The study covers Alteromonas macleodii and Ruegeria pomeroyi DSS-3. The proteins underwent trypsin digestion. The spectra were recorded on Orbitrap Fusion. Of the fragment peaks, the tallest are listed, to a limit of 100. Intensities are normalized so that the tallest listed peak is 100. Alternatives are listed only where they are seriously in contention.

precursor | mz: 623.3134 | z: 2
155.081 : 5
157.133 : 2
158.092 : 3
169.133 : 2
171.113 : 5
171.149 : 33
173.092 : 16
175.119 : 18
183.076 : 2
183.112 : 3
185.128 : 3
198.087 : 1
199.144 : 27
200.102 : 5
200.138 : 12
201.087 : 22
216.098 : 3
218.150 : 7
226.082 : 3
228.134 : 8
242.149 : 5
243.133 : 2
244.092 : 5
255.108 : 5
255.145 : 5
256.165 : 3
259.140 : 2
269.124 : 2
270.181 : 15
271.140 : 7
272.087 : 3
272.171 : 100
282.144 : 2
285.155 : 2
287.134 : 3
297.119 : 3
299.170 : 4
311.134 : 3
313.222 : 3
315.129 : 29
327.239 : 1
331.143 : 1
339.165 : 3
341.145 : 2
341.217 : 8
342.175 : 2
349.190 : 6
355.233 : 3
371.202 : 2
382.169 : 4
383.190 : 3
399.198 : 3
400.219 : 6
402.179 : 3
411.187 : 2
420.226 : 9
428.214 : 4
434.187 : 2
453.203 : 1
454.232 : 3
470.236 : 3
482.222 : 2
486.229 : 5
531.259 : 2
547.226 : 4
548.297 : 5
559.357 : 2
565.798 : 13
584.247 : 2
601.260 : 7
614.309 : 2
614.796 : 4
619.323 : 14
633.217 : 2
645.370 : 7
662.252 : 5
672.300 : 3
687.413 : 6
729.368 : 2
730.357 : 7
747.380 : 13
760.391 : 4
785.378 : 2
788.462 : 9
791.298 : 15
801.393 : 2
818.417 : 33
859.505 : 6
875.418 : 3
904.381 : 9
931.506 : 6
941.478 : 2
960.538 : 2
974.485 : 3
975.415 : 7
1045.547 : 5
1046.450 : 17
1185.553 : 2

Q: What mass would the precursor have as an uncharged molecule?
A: That works out to 1244.612 Da: (m/z − 1.00728) × 2.

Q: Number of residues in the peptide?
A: The peptide is 12 residues long.

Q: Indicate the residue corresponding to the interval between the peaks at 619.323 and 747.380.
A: Delta = 128.057; match: glutamine (Q) (residue mass 128.059).

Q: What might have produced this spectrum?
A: AENLAQAQAMAK
Confidence: confident, 99%

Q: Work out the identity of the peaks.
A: [(218.150, "y2"), (349.190, "y3"), (420.226, "y4"), (619.323, "y6"), (747.380, "y7"), (818.417, "y8"), (931.506, "y9"), (1045.547, "y10"), (201.087, "b2"), (315.129, "b3"), (428.214, "b4"), (200.138, "y2-H2O"), (531.259, "y5-NH3"), (730.357, "y7-NH3"), (801.393, "y8-NH3"), (183.076, "b2-H2O"), (297.119, "b3-H2O"), (411.187, "b4-NH3"), (482.222, "b5-NH3"), (173.092, "a2"), (287.134, "a3"), (400.219, "a4"), (614.309, "precursor-H2O^2"), (614.796, "precursor-NH3^2"), (271.140, "AQA internal"), (299.170, "NLA internal"), (331.143, "QAM internal"), (399.198, "AQAQ internal"), (402.179, "AQAM internal")]
Another precursor seems to contribute: VVAAIEDC(+57.02)DPR [z=2] - y1 175.119, b2 199.144, b3 270.181, y2 272.171, b4 341.217, y4 547.226, y5 662.252, y6 791.298, y7 904.381, y8 975.415, y9 1046.450